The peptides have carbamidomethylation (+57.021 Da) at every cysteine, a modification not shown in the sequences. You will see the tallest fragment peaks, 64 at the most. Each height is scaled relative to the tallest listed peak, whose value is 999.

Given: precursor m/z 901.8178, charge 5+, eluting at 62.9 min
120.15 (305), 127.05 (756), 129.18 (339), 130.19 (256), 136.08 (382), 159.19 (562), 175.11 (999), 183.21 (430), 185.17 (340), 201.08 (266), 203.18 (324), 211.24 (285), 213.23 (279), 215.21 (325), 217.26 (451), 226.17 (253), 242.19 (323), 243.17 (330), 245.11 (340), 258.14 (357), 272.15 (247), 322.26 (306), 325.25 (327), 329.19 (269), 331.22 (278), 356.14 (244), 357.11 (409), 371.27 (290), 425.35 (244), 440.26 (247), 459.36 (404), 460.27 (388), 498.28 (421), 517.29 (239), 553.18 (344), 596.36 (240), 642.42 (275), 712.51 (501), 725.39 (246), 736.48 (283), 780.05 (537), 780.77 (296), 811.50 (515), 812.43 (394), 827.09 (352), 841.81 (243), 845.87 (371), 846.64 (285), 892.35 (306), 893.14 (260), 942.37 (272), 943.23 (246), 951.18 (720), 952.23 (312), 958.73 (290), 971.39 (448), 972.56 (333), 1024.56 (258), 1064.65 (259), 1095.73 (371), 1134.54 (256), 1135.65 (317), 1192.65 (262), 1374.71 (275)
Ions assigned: 322.26 y2 +FR, 459.36 y3 +H, 596.36 y4 +H, 811.50 y6 +SQ, 971.39 y7 +C, 1134.54 y8 +Y, 951.18 y15(2+), 203.18 b2 +AM, 331.22 b3 +Q, 642.42 b11(2+), 1374.71 y10-NH3, 185.17 b2-H2O, 175.11 y1 or a2, 120.15 imm. F, 136.08 imm. Y, 159.19 imm. W, 972.56 y7 M+1
Proposed sequence: AMQEVLQQFAHVKDFVWCQEEPLNQGAWYCSQHHFR picked at isotope +1, medium, 75%

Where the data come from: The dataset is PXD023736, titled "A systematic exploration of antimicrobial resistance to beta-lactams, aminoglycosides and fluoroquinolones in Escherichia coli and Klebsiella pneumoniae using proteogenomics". Taxonomy: Escherichia coli. The sample: material: cell pellet; medium: Mueller-Hinton II broth; time: overnight culture. Digestion protease: trypsin. Acquisition: HCD on Orbitrap Fusion Lumos. Fragments were measured at unit resolution, so match them within 0.5 m/z.